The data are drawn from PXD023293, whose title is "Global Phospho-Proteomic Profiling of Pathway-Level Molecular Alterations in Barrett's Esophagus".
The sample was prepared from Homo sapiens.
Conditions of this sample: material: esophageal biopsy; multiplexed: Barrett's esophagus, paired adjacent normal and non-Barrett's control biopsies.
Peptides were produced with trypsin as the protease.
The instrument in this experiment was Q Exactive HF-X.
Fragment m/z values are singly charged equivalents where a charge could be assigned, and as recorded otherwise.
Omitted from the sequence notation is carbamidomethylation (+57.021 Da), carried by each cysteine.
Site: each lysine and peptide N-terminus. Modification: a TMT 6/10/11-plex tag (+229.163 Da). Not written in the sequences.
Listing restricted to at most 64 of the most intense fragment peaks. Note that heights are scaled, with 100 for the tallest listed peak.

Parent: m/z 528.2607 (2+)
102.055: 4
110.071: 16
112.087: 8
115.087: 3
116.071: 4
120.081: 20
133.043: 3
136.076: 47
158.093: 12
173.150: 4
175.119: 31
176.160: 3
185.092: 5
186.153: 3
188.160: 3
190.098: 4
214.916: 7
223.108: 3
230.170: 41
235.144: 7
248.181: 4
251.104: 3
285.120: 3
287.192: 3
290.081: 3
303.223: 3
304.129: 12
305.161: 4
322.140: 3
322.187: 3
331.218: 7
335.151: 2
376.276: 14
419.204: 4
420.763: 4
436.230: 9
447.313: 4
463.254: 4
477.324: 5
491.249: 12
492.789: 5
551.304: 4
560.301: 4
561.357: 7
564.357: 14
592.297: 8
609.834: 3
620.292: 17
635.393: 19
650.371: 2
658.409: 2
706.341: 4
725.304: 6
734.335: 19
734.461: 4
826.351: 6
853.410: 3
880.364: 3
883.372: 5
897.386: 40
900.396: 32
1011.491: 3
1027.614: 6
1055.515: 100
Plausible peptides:
1) TCEGGFR - 0.95
Mods: only the fixed ones; Elemental formula: C41[13C]4H71N12[15N]O14S; Calculated mass: 1054.5069 Da; Error: -0.0 ppm; Explained intensity: 49%; Bond coverage: 5 of 6; Protein match: Complement factor H (CFH, P08603); Residues the ladder does not order: none
Fragment matches: 102.06 (imm E) | 112.09 (imm R-NH3) | 120.08 (imm F) | 133.04 (imm C(cam)) | 158.09 (y1-NH3) | 175.12 (y1) | 230.17 (tag ion) | 303.22 (a1) | 305.16 (y2-NH3) | 322.19 (y2) | 331.22 (b1) | 419.20 (y4-NH3) | 436.23 (y4) | 463.25 (a2) | 491.25 (b2) | 592.30 (a3) | 620.29 (b3) | 706.34 (a5) | 725.30 (y6) | 734.34 (b5) | 1055.52 (parent)